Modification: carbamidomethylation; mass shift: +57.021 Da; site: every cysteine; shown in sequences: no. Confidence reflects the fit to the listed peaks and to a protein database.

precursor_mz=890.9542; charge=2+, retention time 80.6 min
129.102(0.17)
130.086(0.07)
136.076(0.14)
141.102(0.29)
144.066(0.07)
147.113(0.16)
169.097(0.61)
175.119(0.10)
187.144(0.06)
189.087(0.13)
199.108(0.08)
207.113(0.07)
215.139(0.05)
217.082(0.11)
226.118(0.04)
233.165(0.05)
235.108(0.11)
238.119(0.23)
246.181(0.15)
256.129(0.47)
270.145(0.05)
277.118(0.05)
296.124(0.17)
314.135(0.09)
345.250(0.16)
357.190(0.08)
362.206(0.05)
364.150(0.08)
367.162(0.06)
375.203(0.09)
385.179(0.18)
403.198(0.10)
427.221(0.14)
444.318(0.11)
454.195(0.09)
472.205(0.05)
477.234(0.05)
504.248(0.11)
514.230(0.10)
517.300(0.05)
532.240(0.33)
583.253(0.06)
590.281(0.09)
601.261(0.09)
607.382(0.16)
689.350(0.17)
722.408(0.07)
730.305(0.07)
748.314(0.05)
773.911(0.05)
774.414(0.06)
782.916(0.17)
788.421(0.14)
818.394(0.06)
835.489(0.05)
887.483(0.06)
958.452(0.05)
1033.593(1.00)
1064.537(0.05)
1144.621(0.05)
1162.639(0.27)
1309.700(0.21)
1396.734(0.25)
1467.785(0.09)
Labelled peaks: 147.11 y1 +K, 246.18 y2 +V, 345.25 y3 +V, 444.32 y4 +V, 607.38 y5 +Y, 722.41 y6 +D, 835.49 y7 +L, 1033.59 y9 +PT, 517.30 y9++, 1162.64 y10 +E, 1309.70 y11 +F, 1396.73 y12 +S, 1467.79 y13 +A, 782.92 y14++ +P, 217.08 b2 +DT, 314.14 b3 +P, 472.21 b5 +AS, 748.31 b7 +FE, 129.10 y1-H2O, 130.09 y1-NH3, 1144.62 y10-H2O, 773.91 y14-H2O++, 296.12 b3-H2O, 367.16 b4-H2O, 454.20 b5-H2O, 601.26 b6-H2O, 730.31 b7-H2O, 189.09 a2, 141.10 int PA-CO, 169.10 int PA, 187.14 int TL-CO, 199.11 int TP, 207.11 int SF-CO, 215.14 int TL, 235.11 int SF, 238.12 int PAS-H2O, 256.13 int PAS, 270.15 int TPA, 277.12 int FE, 362.21 int YVV, 364.15 int SFE, 403.20 int PASF, 427.22 int PTLD, 477.23 int DYVV, 532.24 int PASFE, 590.28 int PTLDY, 689.35 int PTLDYV, 136.08 Y immonium, 774.41 y14-H2O++ isotope
Peptide call: DTPASFEPTLDYVVVK
Confidence: 99%
Formula: C82H125N17O27
Monoisotopic mass: 1779.8931 Da
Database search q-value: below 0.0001
Species: Myxococcus xanthus
Precursor neutral mass: 1779.894 Da
Order not fixed by the main ion series: D1-T2, P8-T9

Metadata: The sample originates from Myxococcus xanthus DK 1622. Sample conditions: strain: DK1622 derivative. The protein sample was treated with trypsin for digestion. Recorded on Q Exactive.